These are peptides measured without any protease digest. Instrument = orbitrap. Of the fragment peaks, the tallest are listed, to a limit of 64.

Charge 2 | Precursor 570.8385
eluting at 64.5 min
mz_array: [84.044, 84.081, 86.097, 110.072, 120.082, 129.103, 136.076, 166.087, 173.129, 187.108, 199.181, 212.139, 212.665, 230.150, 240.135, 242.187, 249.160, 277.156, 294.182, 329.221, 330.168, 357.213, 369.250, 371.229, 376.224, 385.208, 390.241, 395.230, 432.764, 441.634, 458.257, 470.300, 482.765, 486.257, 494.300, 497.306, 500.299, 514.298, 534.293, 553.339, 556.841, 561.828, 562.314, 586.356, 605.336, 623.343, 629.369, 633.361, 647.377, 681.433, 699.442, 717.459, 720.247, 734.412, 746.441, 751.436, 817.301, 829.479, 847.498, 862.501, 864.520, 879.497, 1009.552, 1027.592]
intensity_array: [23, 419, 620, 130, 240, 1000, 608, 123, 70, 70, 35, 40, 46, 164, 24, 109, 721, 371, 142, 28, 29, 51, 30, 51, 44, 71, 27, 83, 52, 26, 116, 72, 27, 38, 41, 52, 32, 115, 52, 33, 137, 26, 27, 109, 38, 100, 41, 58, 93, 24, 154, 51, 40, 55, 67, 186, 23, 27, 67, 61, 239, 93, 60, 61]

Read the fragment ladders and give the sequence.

Precursor m/z 570.8385 at 2+ works out to 1139.662 Da neutral mass.

y series read C-terminus first; origin at water plus a proton (19.018):
y1 166.087: +147.069 = F
y2 294.182: +128.095 = K
y3 395.230: +101.048 = T
y4 494.300: +99.070 = V
y5 623.343: +129.043 = E
y6 751.436: +128.093 = K
y7 864.520: +113.084 = L/I
y8 1027.592: +163.072 = Y
From the last y ion to the intact peptide (MH+): 113.08 = L/I

b ladder from the N-terminus, baseline proton = 1.007:
b2 277.156: +276.149 = a gap, perhaps L/I + Y
b3 390.241: +113.085 = L/I
b5 647.377: +257.136 = a gap, perhaps A + W, or E + K, or R + T
b6 746.441: +99.064 = V
b7 847.498: +101.057 = T
Step from the final b ion to the whole peptide (MH+ - H2O): 275.16 = a gap, perhaps F + K

Result: LYLKEVTKF, 1139.659 Da (calculated). The masses do not tell L from I, so that choice is not read from the ladders.

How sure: almost certain, 99%
Assignments:
166.087 → y1
294.182 → y2
395.230 → y3
494.300 → y4
623.343 → y5
751.436 → y6
376.224 → y6^2
864.520 → y7
432.764 → y7^2
1027.592 → y8
514.298 → y8^2
277.156 → b2
390.241 → b3
647.377 → b5
746.441 → b6
847.498 → b7
605.336 → y5-H2O
734.412 → y6-NH3
629.369 → b5-H2O
829.479 → b7-H2O
249.160 → a2
561.828 → precursor-H2O^2
212.139 → internal-TK-H2O
230.150 → internal-TK
242.187 → internal-LK
329.221 → internal-VTK
330.168 → internal-EVT
357.213 → internal-KEV
371.229 → internal-LKE
470.300 → internal-LKEV
534.293 → internal-YLKE
84.044 → imm. E-H2O
84.081 → imm. K-NH3
86.097 → imm. L/I
120.082 → imm. F
136.076 → imm. Y